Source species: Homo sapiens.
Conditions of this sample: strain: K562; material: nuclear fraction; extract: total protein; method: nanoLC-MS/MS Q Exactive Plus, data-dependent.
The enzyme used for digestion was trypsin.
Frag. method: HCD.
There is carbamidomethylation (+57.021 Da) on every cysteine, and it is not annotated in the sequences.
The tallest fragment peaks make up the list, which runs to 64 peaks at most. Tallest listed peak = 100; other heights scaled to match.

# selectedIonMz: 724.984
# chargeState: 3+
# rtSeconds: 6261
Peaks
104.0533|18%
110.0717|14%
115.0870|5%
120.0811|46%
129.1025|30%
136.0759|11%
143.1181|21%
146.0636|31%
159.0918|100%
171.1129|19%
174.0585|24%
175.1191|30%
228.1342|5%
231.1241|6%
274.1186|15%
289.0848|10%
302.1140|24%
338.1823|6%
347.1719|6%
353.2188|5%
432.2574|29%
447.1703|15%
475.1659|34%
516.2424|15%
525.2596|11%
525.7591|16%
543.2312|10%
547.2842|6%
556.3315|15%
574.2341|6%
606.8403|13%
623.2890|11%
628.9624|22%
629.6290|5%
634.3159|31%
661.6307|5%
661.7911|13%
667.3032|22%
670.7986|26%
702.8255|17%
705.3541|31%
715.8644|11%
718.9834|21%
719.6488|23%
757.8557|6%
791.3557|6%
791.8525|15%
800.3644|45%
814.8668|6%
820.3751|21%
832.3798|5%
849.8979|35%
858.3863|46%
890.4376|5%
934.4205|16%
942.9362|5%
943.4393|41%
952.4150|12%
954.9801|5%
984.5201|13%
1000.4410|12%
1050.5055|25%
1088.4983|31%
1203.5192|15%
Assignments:
mz,ion
175.1191,y1 +R
432.2574,y4 +GTV
547.2842,y5 +D
634.3159,y6 +S
705.3541,y7 +A
820.3751,y8 +D
934.4205,y9 +N
516.2424,y10²⁺ +P
1088.4983,y11 +G
543.2312,b8²⁺
661.7911,y13-NH3²⁺
791.3557,y15-NH3²⁺
718.9834,p-H2O³⁺
104.0533,imm(M)
110.0717,imm(H)
159.0918,imm(W)
Assignment: [Carbamyl]-MDWVMKHNGPNDASDGTVR
Reliability: fairly confident
Elemental formula: C89H137N29O31S2
Calculated mass: 2171.9477 Da
Measured neutral mass: 2171.930 Da
Order not shown by the fragments: M1-N8, G16-V18